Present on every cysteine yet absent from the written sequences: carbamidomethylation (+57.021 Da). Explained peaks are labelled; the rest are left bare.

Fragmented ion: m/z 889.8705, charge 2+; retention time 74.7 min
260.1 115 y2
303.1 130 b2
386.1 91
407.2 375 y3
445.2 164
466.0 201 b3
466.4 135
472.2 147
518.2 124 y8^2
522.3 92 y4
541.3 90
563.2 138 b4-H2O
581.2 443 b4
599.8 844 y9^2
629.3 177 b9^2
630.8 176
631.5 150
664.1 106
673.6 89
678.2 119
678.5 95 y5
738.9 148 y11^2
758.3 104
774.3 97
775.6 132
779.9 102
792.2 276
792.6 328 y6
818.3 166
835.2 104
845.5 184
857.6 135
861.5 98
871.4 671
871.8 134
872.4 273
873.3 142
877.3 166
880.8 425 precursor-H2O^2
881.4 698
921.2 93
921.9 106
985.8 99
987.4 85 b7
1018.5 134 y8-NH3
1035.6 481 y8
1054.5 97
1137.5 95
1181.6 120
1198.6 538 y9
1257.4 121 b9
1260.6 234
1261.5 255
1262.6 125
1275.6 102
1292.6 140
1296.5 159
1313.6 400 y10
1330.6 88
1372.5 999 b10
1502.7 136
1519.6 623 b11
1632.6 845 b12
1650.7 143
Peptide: (fo)-CNYDYNENRDFLK - 0.90
Mods: formylation on the N-terminus
Formula: C76H107N21O27S
Calculated monoisotopic mass: 1777.7366 Da
Precursor error: -5.7 ppm
Share of listed intensity explained: 54%
Backbone bonds with an ion: 10 of 12
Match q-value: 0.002
Species: Prymnesium parvum
Precursor neutral mass: 1777.726 Da

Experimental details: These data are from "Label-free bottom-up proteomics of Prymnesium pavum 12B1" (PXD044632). Sample origin: Prymnesium parvum. Sample details: strain: 12B1; material: lyophilized cell pellet; extract: tryptic peptides (urea/SDS lysate). Protease: trypsin. Instrument: Orbitrap Fusion, CID. Fragment tolerance: 0.5 m/z.